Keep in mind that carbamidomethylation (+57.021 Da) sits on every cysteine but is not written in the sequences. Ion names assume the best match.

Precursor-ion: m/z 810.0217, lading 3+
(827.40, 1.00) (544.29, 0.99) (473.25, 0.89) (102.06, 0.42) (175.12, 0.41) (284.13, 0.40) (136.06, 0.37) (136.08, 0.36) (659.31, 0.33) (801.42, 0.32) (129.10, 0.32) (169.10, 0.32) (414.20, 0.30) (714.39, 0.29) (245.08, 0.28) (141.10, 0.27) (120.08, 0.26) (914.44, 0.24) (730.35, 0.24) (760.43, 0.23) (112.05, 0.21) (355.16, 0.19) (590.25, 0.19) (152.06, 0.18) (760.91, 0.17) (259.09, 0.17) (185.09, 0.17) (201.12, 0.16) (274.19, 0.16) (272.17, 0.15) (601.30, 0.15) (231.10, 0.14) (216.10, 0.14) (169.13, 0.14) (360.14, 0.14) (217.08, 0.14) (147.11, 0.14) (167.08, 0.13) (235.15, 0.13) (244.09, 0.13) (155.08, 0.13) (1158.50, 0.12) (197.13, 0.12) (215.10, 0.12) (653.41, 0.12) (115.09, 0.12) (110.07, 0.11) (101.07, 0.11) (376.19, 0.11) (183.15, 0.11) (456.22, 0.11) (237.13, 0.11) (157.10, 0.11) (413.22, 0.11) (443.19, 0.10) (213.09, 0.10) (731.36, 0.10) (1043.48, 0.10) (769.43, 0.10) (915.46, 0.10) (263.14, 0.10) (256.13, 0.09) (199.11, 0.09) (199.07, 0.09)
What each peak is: 175.12 y(1) +R, 376.19 y(4) +GSG, 473.25 y(5) +P, 237.13 y(5)^2+, 544.29 y(6) +A, 659.31 y(7) +D, 730.35 y(8) +A, 827.40 y(9) +P, 414.20 y(9)^2+, 914.44 y(10) +S, 1043.48 y(11) +E, 1158.50 y(12) +D, 263.14 b(2) +YV, 456.22 y(5)-NH3, 601.30 b(6)-H3PO4, 714.39 b(7)-H3PO4, 235.15 a(2), 141.10 int. PA-CO, 155.08 int. PG, 157.10 int. SP-CO, 167.08 int. SP-H2O, 169.10 int. PA, 185.09 int. SP, 199.07 int. ES-H2O, 199.11 int. PT, 213.09 int. TE-H2O, 215.10 int. VD, 217.08 int. ES, 231.10 int. TE, 245.08 int. DE, 256.13 int. SPA, 259.09 int. EE, 284.13 int. PAD, 355.16 int. PADA, 360.14 int. TEE, 102.06 imm E, 136.08 imm Y
Interpretation: YVS[+79.9663]PTALTEEVDESPADAPGSGR
Confidence: 75%
Not ruled out: YVSPT[+79.9663]ALTEEVDESPADAPGSGR (20%)
Positional isomers that this scan does not fully resolve.

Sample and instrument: The sample was prepared from Neurospora crassa. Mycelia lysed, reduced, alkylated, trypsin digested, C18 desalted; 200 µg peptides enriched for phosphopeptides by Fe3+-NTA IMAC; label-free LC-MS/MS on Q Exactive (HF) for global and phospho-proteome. Sample conditions: strain: FGSC 2489; genotype: wild type; medium: Vogel's salts, pre-grown on 2% sucrose; treatment: no carbon; time: 1 hour; extract: IMAC phosphopeptide enrichment.